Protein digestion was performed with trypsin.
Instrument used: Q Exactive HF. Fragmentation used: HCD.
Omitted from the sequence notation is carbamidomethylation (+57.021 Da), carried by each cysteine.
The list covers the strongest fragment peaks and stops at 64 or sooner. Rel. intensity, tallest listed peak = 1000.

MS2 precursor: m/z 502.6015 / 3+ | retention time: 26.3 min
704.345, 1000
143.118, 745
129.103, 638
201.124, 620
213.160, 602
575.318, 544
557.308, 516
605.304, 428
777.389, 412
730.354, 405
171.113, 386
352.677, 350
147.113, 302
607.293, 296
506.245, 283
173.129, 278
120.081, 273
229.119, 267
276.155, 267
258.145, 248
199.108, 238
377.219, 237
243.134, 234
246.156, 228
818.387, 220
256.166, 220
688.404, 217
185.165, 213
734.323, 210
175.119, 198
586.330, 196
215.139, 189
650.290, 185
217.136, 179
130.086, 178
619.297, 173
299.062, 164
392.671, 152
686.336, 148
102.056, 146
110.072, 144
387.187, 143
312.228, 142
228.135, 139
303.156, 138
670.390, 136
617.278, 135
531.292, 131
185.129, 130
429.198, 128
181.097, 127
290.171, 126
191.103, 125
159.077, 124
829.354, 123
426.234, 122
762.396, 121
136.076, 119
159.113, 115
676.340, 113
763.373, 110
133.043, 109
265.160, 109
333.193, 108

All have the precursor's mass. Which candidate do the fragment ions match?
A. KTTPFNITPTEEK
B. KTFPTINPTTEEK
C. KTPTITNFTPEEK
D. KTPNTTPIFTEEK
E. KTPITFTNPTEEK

B fits best.

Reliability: 0.99
Fragment ions: 102.056 = Imm-E, 120.081 = Imm-F, 129.103 = y1-H2O, 130.086 = y1-NH3, 147.113 = y1, 258.145 = y2-H2O, 276.155 = y2, 352.677 = y6^2+, 377.219 = b3, 387.187 = y3-H2O, 426.234 = int(PTIN), 429.198 = int(PTTE), 506.245 = y4, 557.308 = b5-H2O, 575.318 = b5, 607.293 = y5, 670.390 = b6-H2O, 686.336 = y6-H2O, 688.404 = b6, 704.345 = y6, 818.387 = y7